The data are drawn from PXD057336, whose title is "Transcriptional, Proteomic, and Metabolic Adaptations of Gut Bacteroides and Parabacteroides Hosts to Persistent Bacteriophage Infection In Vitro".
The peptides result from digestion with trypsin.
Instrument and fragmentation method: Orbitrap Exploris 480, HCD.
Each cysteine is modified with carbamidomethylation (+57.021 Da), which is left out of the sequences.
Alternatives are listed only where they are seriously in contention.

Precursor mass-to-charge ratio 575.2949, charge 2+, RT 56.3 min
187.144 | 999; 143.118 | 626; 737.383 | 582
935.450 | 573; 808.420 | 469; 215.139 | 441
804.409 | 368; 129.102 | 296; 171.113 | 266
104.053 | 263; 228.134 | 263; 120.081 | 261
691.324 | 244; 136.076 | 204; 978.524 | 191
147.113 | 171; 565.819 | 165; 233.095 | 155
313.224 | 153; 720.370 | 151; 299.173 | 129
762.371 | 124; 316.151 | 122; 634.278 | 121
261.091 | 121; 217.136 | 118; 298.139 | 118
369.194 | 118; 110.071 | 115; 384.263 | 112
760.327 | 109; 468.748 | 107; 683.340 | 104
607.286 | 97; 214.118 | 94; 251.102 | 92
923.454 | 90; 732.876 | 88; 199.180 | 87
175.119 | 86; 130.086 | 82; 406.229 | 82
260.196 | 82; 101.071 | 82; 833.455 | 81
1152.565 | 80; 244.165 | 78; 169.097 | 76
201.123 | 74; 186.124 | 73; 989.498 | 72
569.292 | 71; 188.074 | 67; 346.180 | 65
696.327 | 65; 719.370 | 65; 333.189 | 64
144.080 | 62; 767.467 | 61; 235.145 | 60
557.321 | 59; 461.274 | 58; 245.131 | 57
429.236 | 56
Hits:
1) TLMLDDATAAK | confident
Modifications: none
Elemental formula: C48H84N12O18S
Calculated mass: 1148.5747 Da
Error: +0.5 ppm
Share of listed intensity explained: 34%
Cleavages seen: 5 of 10
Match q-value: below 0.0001
Measured neutral mass: 1148.575 Da
Residues the ladder does not order: T1-L2, A7-A10
Identified fragments: 104.053 (Imm-M), 129.102 (y1-H2O), 130.086 (y1-NH3), 147.113 (y1), 187.144 (a2), 201.123 (y2-NH3), 215.139 (b2), 346.180 (b3), 461.274 (y5), 691.324 (y7), 804.409 (y8), 935.450 (y9)
Further peaks fit a co-eluting peptide: MEVNVYNIKGEDTGR, charge 3, m/z 575.61; its peaks: 175.119 (y1), 261.091 (b2), 333.189 (y3), 634.278 (y6), 762.371 (y7), 989.498 (y9), 1152.565 (y10)